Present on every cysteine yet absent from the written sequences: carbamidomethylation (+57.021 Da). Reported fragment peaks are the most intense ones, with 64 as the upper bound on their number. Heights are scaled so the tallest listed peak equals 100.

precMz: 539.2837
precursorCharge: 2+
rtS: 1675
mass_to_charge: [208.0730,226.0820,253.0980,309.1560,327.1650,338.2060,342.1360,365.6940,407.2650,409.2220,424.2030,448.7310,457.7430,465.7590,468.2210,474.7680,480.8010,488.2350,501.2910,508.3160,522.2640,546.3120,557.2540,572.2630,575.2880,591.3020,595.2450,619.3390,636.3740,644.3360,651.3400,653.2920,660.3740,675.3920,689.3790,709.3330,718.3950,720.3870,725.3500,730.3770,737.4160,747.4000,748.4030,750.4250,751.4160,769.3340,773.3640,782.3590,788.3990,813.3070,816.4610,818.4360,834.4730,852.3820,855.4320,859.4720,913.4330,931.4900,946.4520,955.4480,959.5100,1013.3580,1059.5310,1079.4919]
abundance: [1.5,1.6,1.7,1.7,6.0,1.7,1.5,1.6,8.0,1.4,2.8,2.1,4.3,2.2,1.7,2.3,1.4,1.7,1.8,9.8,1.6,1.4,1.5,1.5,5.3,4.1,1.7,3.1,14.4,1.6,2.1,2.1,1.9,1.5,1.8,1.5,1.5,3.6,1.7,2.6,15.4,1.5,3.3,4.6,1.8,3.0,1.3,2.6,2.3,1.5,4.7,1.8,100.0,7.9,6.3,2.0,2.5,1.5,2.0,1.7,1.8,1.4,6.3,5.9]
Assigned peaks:
  407.2650 y_3+
  508.3160 y_4+
  636.3740 y_5+
  737.4160 y_6+
  834.4730 y_7+
  474.7680 y_8++
  619.3390 y_5-NH3+
  720.3870 y_6-NH3+
  816.4610 y_7-H2O+
  409.2220 y_7-NH3++
  931.4900 y_8-NH3+
  465.7590 y_8-H2O++
  226.0820 b_2-H2O+
  653.2920 b_6-H2O+
  913.4330 b_8-H2O+
  309.1560 int(PTQ-H2O)
  327.1650 int(PTQ)
  575.2880 int(PTQTF)
Candidate: ENPTQTFLK (secure)
Monoisotopic mass: 1076.5502 Da
Cleavages seen: 6 of 8
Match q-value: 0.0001
Observed mass: 1076.553 Da
Stretches of unproven order: F7-K9

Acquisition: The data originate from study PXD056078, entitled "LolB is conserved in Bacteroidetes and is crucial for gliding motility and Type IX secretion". The biological material was derived from Flavobacterium johnsoniae. Proteins were subjected to digestion with trypsin. For these measurements the instrument was timsTOF Pro.